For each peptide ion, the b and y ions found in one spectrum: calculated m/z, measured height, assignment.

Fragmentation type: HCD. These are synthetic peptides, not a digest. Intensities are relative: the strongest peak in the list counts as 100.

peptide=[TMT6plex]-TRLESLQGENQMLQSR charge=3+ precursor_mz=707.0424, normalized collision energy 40
175.119 100 y1
244.163 20 b2++
262.151 27 y2
331.218 34 b1
365.226 34 b4++
390.210 58 y3
408.742 28 b5++
465.285 19 b6++
503.294 47 y4
529.314 54 b7++
557.825 34 b8++
622.346 39 b9++
634.334 41 y5
679.367 63 b10++
743.397 56 b11++
762.393 32 y6
808.917 11 b12++
816.478 8 b5
876.436 37 y7
929.562 17 b6
973.004 9 b15++
1005.478 15 y8
1057.620 10 b7
1062.500 36 y9
1190.558 9 y10

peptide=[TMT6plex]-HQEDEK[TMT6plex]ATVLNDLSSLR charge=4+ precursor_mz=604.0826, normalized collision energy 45
175.119 51 y1
184.118 11 b1++
248.147 35 b2++
288.203 9 y2
312.669 30 b3++
367.229 100 b1
370.182 61 b4++
375.235 19 y3
409.224 67 b6+++
432.903 16 b7+++
434.704 23 b5++
462.267 76 y4
466.586 2 b8+++
495.288 21 b2
575.351 55 y5
613.333 25 b6++
624.330 8 b3
648.851 21 b7++
690.378 43 y6
699.375 20 b8++
739.357 20 b4
748.909 5 b9++
804.421 26 y7
868.400 5 b5
917.505 9 y8
919.986 1 b12++
1016.573 2 y9

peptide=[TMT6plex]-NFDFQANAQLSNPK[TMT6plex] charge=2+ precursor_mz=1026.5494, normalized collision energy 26
344.213 12 b1
376.276 7 y1
473.328 100 y2
491.282 10 b2
587.371 20 y3
606.308 63 b3
674.403 26 y4
753.377 11 b4
787.488 13 y5
881.435 16 b5
915.546 11 y6
952.473 13 b6
986.583 10 y7
1066.516 9 b7
1100.626 10 y8
1137.553 9 b8
1171.663 8 y9
1265.611 7 b9
1299.722 3 y10
1378.695 6 b10
1446.790 10 y11
1465.727 4 b11
1579.770 7 b12

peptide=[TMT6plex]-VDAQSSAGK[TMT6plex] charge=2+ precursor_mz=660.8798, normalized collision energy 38
329.239 45 b1
376.276 53 y1
433.297 48 y2
444.266 100 b2
504.334 26 y3
515.303 21 b3
591.366 28 y4
643.361 40 b4
678.398 47 y5
730.393 17 b5
806.457 17 y6
817.425 13 b6
877.494 55 y7
992.521 49 y8

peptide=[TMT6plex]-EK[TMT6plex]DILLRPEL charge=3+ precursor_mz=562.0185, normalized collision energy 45
132.102 3 y1
261.145 2 y2
358.197 15 y3
358.739 4 b2++
359.213 10 b1
416.252 100 b3++
472.794 38 b4++
514.298 5 y4
529.337 32 b5++
585.879 10 b6++
627.382 6 y5
663.421 2 y9++
663.929 1 b7++
740.466 14 y6
831.498 4 b3
853.551 13 y7
944.582 1 b4
968.578 3 y8
1057.666 2 b5

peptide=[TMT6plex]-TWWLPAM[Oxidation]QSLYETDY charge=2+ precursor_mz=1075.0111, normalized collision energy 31
182.081 7 y1
297.108 7 y2
331.218 5 b1
398.156 4 y3
517.297 12 b2
527.198 1 y4
690.262 2 y5
703.377 38 b3
816.461 100 b4
913.513 2 b5
984.550 8 b6
1131.586 5 b7
1259.644 3 b8
1333.562 1 y11
1346.677 3 b9
1459.760 2 b10

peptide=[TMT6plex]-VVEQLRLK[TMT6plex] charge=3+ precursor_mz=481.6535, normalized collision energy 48
323.234 4 y3++
329.239 100 b1
376.276 77 y1
379.776 3 y4++
428.307 74 b2
443.805 7 y5++
477.800 7 b6++
489.360 50 y2
508.327 2 y6++
557.350 57 b3
557.861 6 y7++
685.408 22 b4
798.492 5 b5
1015.646 2 y6
1114.715 5 y7